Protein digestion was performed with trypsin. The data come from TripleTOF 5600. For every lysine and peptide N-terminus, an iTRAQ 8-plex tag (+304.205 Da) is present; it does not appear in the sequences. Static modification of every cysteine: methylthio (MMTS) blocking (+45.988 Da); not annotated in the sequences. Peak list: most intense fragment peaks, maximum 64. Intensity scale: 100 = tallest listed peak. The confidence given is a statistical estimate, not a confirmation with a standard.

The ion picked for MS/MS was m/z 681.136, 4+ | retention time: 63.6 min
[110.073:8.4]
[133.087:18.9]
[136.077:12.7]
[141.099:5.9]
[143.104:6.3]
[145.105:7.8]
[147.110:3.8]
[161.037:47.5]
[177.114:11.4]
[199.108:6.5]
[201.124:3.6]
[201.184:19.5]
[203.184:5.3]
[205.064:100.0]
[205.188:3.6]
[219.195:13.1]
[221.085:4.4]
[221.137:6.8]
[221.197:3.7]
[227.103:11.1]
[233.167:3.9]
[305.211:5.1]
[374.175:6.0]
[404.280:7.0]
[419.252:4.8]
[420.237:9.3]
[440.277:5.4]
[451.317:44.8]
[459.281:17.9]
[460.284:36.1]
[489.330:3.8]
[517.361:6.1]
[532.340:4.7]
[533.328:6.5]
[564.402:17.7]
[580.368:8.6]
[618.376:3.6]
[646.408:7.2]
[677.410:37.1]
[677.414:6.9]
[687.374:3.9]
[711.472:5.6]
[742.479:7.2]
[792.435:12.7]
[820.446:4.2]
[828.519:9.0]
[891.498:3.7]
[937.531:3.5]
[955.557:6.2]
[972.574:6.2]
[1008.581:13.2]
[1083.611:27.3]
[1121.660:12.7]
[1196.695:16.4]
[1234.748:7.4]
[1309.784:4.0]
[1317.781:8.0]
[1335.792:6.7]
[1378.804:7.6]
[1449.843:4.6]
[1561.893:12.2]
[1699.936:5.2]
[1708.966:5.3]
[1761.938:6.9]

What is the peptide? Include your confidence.
DIHTLAQLISAYSLVDPEK
Est. probability: 99%

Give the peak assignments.
y1 = 451.32, b7 = 1083.61, b8 = 1196.70, imm Y = 136.08, y4 = 792.44, b1 = 420.24, y2 = 580.37, imm H = 110.07, b10-H2O = 1378.80, y3 = 677.41, b2 = 533.33, b6 = 955.56, b13-H2O = 1699.94, intact tag = 305.21, b11-H2O = 1449.84, b9 = 1309.78, y5 = 891.50, b6-H2O = 937.53

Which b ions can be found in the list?
b1, b2, b6, b7, b8 and b9.

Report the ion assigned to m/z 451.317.
The peak at m/z 451.317 is assigned to y1, which represents the last residue (K), charge 1+.

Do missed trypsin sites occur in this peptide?
No missed sites.

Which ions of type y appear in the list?
y1, y2, y3, y4 and y5.